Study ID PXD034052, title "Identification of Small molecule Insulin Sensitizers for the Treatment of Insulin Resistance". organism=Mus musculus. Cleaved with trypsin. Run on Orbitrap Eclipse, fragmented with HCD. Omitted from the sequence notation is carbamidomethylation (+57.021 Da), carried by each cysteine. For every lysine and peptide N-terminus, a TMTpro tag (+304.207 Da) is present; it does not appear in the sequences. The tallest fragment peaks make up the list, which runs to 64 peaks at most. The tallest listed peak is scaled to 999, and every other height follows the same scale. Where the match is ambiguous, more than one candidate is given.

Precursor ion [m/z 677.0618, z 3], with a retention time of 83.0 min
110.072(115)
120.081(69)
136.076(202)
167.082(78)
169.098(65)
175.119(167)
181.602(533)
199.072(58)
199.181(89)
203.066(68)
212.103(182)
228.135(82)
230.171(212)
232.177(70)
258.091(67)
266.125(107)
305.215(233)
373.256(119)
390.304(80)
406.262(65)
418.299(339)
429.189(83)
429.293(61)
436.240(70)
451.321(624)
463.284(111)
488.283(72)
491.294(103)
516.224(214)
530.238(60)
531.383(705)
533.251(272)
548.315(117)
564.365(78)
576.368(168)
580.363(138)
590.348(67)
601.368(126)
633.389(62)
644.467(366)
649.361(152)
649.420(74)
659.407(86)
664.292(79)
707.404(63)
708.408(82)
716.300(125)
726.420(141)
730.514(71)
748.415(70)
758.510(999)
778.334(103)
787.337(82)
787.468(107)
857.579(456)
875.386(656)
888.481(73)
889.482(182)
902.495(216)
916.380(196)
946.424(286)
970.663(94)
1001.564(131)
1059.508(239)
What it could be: {"ILLNVLIAPNMPCTR": 0.99}
Modified residues: only the fixed ones | Molecular formula: C84[13C]7H158N22[15N]2O23S2 | Theoretical neutral mass: 2028.1549 Da | Error: +4.3 ppm | Share of listed intensity explained: 52% | Cleavages seen: 12 of 14 | Measured neutral mass: 2028.164 Da | Termini: one end was not made by the enzyme
Peak identities: {"b4": 758.510, "b2": 531.383, "y7": 875.386, "b5": 857.579, "b3": 644.467, "b1": 418.299, "y8": 946.424, "y4": 533.251, "y9": 1059.508, "whole tag": 305.215, "y4-NH3": 516.224, "internal PN": 212.103, "y1": 175.119, "y6": 778.334, "b6": 970.663, "y7-H2O^2+": 429.189, "internal LN": 228.135, "a1": 390.304, "y5": 664.292, "a4": 730.514, "internal PC": 258.091, "internal AP": 169.098}